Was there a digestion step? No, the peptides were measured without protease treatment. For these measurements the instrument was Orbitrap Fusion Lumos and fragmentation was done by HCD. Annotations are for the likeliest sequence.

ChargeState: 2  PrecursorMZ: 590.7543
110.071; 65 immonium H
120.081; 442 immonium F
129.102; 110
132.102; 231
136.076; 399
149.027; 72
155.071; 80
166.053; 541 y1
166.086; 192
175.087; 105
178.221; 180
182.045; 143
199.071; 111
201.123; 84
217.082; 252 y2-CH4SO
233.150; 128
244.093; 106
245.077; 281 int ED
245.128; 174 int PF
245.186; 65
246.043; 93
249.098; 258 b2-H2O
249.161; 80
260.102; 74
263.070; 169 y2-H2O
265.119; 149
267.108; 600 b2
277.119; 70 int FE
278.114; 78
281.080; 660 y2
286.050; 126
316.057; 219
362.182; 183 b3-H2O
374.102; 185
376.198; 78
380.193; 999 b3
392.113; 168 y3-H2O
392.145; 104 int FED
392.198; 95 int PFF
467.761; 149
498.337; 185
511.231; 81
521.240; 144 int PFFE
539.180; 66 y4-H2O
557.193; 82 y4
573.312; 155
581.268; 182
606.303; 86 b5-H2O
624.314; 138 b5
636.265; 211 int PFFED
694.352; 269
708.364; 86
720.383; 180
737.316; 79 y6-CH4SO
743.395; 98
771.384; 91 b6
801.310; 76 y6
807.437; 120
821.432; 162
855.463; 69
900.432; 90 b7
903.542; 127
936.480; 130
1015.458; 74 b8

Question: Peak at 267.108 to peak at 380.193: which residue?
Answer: gap=113.085; residue=leucine or isoleucine (L/I); residue mass=113.084

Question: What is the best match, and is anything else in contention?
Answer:
  EHIPFFEDM(+15.99) (99%)